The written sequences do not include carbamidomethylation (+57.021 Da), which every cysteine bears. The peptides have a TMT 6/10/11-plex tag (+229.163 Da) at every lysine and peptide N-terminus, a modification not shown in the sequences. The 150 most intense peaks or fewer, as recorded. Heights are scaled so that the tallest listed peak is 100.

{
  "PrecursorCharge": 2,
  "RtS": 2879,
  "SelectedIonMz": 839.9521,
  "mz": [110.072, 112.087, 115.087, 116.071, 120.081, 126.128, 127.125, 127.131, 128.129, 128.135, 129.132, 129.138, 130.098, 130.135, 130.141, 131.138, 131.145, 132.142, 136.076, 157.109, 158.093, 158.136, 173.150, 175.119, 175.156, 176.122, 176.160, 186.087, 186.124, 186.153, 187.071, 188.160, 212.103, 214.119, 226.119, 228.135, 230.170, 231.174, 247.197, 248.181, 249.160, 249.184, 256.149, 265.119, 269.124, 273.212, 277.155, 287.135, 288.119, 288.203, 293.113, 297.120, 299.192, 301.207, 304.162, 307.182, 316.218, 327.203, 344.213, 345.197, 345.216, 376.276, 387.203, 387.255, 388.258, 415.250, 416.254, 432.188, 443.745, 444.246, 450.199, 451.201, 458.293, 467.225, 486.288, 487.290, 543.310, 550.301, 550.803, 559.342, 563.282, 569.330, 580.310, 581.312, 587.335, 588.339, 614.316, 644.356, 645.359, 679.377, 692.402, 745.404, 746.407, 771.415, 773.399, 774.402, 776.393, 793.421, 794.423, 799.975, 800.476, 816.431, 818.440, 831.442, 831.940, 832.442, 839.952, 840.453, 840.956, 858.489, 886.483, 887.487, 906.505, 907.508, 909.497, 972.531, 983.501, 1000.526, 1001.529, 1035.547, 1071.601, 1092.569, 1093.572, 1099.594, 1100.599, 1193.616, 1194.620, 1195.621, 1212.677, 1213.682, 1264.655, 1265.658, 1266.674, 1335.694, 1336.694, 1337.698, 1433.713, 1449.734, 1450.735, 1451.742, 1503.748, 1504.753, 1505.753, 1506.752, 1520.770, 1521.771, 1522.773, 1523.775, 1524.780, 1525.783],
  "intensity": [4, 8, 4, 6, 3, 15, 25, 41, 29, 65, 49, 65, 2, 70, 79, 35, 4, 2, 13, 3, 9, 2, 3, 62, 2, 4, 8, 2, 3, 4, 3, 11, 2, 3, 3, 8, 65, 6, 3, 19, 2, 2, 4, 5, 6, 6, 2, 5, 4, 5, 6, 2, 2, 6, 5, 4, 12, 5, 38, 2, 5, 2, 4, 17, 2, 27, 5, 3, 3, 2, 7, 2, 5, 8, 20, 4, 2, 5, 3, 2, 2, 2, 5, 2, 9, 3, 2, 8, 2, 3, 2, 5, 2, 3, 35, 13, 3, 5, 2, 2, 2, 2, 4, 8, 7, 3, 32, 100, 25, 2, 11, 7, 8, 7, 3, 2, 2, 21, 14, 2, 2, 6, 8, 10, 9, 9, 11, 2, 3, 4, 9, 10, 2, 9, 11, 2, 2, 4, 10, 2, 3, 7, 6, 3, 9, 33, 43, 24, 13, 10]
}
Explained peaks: [(175.119, "y1 +R"), (304.162, "y2 +E"), (467.225, "y3 +Y"), (580.310, "y4 +I"), (679.377, "y5 +V"), (793.421, "y6 +N"), (906.505, "y7 +I"), (1035.547, "y8 +E"), (1092.569, "y9 +G"), (1193.616, "y10 +T"), (1264.655, "y11 +A"), (1335.694, "y12 +A"), (344.213, "b1 +N"), (415.250, "b2 +A"), (486.288, "b3 +A"), (587.335, "b4 +T"), (644.356, "b5 +G"), (773.399, "b6 +E"), (886.483, "b7 +I"), (1000.526, "b8 +N"), (1099.594, "b9 +V"), (1212.677, "b10 +I"), (157.109, "y1-H2O"), (158.093, "y1-NH3"), (287.135, "y2-NH3"), (450.199, "y3-NH3"), (563.282, "y4-NH3"), (776.393, "y6-NH3"), (569.330, "b4-H2O"), (983.501, "b8-NH3"), (316.218, "a1"), (387.255, "a2"), (458.293, "a3"), (559.342, "a4"), (745.404, "a6"), (858.489, "a7"), (972.531, "a8"), (1071.601, "a9"), (831.442, "parent-NH3++"), (839.952, "parent++"), (186.124, "internal NV-CO"), (187.071, "internal GE"), (214.119, "internal NV"), (228.135, "internal IN"), (249.160, "internal IY-CO"), (265.119, "internal YE-CO"), (277.155, "internal IY"), (288.119, "internal TGE"), (293.113, "internal YE"), (327.203, "internal INV"), (112.087, "imm R-NH3"), (136.076, "imm Y"), (230.170, "cleaved tag"), (126.128, "tag reporter"), (127.125, "tag reporter"), (127.131, "tag reporter"), (128.129, "tag reporter"), (128.135, "tag reporter"), (129.132, "tag reporter"), (129.138, "tag reporter"), (130.135, "tag reporter"), (130.141, "tag reporter"), (131.138, "tag reporter"), (131.145, "tag reporter"), (132.142, "tag reporter M+1"), (176.122, "y1 M+1"), (231.174, "cleaved tag M+1"), (345.216, "b1 M+1"), (388.258, "a2 M+1"), (416.254, "b2 M+1"), (451.201, "y3-NH3 M+1"), (487.290, "b3 M+1"), (581.312, "y4 M+1"), (588.339, "b4 M+1"), (645.359, "b5 M+1"), (746.407, "a6 M+1"), (774.402, "b6 M+1"), (794.423, "y6 M+1"), (831.940, "parent-NH3++ M+1"), (832.442, "parent-NH3++ M+2"), (887.487, "b7 M+1"), (907.508, "y7 M+1"), (1001.529, "b8 M+1"), (1093.572, "y9 M+1"), (1100.599, "b9 M+1"), (1194.620, "y10 M+1"), (1195.621, "y10 M+2"), (1213.682, "b10 M+1"), (1265.658, "y11 M+1"), (1336.694, "y12 M+1"), (1337.698, "y12 M+2")]
Interpretation: NAATGEINVIYER (99%)
Modified residues: only the fixed ones; Molecular formula: C70[13C]4H120N19[15N]O24; Theoretical neutral mass: 1677.8889 Da; Mass error: +0.5 ppm; Share of listed intensity explained: 72%; Backbone bonds with an ion: 12 of 12; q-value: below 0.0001

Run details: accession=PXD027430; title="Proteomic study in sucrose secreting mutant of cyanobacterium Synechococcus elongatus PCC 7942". Sample source (organism): Synechococcus elongatus PCC 7942 = FACHB-805. Conditions of this sample: strain: PCC 7942. The protease here was trypsin. Mass spectrometer used: Q Exactive HF.